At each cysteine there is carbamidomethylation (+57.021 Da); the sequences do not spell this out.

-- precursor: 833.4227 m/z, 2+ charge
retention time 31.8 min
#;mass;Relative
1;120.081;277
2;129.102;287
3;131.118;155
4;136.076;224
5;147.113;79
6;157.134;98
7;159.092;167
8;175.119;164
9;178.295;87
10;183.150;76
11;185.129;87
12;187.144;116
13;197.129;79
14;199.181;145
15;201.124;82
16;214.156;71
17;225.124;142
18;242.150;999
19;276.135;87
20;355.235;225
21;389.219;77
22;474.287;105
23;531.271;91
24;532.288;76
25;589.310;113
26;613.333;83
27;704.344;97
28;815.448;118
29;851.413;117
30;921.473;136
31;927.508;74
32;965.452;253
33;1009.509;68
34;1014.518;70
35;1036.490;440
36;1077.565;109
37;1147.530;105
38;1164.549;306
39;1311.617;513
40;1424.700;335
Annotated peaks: 242.15 (b2), 1311.62 (y10), 1036.49 (y8), 1424.70 (y11), 1164.55 (y9), 120.08 (Imm-F), 965.45 (y7), 355.24 (b3), 159.09 (Imm-W), 175.12 (y1), 225.12 (b2-NH3), 815.45 (b7), 851.41 (y6), 589.31 (y4), 1147.53 (y9-NH3), 474.29 (y3), 704.34 (y5), 276.14 (internal FQ), 613.33 (b5-NH3), 389.22 (internal QIF), 214.16 (a2)
Possible identities:
* LQIFQANFDDLWR, 99%
PTMs: none
Molecular formula: C78H112N20O21
Calculated mass: 1664.8311 Da
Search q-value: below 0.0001
Source protein: Dynein axonemal heavy chain 8 (Dnah8, Q91XQ0)
Location: 1475-1487
Neutral mass: 1664.831 Da
Stretches of unproven order: L1-Q2, L11-W12

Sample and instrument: Sample species: Mus musculus. Conditions of this sample: material: chromatoid body from testis; genotype: control (Smg6 floxed, Ngn3-Cre negative); extract: DDX4 immunoprecipitation (chromatoid body isolation). The protease used was trypsin. MS/MS on LTQ Orbitrap Elite, fragmentation by HCD.